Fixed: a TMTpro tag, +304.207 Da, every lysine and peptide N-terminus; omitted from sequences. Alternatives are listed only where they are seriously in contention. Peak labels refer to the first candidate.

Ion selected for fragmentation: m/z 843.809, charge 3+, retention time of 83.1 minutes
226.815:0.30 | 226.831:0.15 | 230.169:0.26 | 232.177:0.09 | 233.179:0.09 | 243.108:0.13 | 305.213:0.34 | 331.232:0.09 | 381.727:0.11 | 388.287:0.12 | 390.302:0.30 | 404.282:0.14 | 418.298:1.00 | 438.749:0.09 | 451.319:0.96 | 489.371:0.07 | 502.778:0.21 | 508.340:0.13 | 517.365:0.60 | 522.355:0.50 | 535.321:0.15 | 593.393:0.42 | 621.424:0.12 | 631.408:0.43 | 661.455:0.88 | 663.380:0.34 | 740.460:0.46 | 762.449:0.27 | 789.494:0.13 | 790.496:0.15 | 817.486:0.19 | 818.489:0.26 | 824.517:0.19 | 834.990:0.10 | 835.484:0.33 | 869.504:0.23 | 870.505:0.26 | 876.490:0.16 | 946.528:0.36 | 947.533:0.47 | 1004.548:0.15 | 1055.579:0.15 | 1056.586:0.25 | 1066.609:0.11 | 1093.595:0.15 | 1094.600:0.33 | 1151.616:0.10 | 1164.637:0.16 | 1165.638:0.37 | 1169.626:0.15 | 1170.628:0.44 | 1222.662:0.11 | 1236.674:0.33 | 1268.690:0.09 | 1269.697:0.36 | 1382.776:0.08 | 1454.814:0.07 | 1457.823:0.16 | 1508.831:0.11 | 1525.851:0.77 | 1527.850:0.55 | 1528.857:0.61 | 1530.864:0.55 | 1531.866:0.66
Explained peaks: 305.213 is intact tag; 331.232 is y3^2; 404.282 is b1; 451.319 is y1; 535.321 is b2; 661.455 is y3; 663.380 is b3; 762.449 is b4; 824.517 is y4; 876.490 is b5; 1004.548 is b6; 1066.609 is y6; 1151.616 is b7; 1222.662 is b8; 1508.831 is y10-NH3
Assignment: VMQVNQFAQLNQYPLK - 99%
Modifications: only the fixed ones
Molecular formula: C103[13C]14H187N25[15N]4O30S
Monoisotopic mass: 2528.4070 Da
Bond coverage: 12 of 15
Protein: ATP-dependent Clp protease adapter protein ClpS (clpS, Q6MNG7)
Taxon: Bdellovibrio bacteriovorus
Observed mass: 2528.405 Da
Further peaks fit a co-eluting peptide: LVNWEFAAK (2+), giving 517.365 is b2; 522.355 is y2; 593.393 is y3; 631.408 is b3; 740.460 is y4; 817.486 is b4; 869.504 is y5; 946.528 is b5; 1055.579 is y6; 1093.595 is b6; 1164.637 is b7; 1169.626 is y7; 1268.690 is y8

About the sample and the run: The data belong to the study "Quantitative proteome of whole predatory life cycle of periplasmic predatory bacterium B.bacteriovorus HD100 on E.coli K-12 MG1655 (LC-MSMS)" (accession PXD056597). Derived from Bdellovibrio bacteriovorus HD100. Sample details: strain: HD100 and K-12 MG1655; material: cell pellet; genotype: wild type; medium: Ca/HEPES buffer. Proteins were subjected to digestion with trypsin. Acquisition instrument: Orbitrap Fusion Lumos.